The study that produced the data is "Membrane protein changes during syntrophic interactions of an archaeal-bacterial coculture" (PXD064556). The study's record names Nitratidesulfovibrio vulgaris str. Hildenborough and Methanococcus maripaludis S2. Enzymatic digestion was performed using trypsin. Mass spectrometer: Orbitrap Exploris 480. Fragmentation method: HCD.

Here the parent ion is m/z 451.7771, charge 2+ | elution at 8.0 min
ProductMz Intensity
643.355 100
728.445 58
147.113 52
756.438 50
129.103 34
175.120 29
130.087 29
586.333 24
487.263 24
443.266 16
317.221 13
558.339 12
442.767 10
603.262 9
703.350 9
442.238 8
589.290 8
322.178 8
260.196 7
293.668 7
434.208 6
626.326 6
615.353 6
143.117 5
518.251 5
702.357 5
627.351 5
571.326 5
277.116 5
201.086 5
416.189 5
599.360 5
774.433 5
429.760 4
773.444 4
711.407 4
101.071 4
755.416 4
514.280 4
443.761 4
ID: RGTTAVGIK (98%)
Formula: C38H71N13O12 | Precursor mass error: +5.7 ppm | Source protein: Proteasome subunit alpha (psmA, Q6M0L9) | Position in protein: 35-43 | Precursor neutral mass: 901.540 Da
Fragment assignments:
129.103	y1-H2O+
130.087	y1-NH3+
147.113	y1+
260.196	y2+
293.668	b6++
317.221	y3+
322.178	b7++
442.767	parent-H2O++
443.266	parent-NH3++
487.263	b5+
558.339	a6+
586.333	b6+
626.326	b7-NH3+
643.355	b7+
728.445	a8+
756.438	b8+